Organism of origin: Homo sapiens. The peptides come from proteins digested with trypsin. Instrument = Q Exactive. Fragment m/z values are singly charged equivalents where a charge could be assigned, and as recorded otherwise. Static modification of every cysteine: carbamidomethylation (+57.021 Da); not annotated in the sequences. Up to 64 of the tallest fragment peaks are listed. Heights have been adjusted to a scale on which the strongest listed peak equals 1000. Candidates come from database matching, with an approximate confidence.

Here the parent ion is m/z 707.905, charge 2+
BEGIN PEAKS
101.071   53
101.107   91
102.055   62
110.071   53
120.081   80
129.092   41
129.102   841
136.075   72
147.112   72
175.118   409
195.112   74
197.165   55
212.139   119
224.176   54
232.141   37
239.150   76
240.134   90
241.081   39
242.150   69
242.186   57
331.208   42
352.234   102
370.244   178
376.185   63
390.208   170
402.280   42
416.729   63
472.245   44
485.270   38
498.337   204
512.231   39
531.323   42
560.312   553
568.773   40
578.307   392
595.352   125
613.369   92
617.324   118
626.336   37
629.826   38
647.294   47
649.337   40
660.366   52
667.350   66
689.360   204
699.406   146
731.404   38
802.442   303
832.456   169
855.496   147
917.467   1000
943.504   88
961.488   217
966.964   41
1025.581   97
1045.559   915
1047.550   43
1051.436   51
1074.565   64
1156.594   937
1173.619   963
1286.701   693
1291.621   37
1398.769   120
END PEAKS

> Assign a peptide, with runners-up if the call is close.
KLQKDLEGLSQR
Estimated probability: 99%
Competing matches: -

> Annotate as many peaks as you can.
- 175.118: y1
- 390.208: y3
- 560.312: y5
- 689.360: y6
- 802.442: y7
- 917.467: y8
- 1045.559: y9
- 1173.619: y10
- 1286.701: y11
- 242.186: b2
- 370.244: b3
- 498.337: b4
- 613.369: b5
- 855.496: b7
- 1156.594: y10-NH3
- 578.307: y10-H2O 2+
- 224.176: b2-H2O
- 352.234: b3-H2O
- 595.352: b5-H2O
- 101.107: a1
- 242.150: internal LQ
- 485.270: internal LQKD
- 101.071: Q immonium
- 102.055: E immonium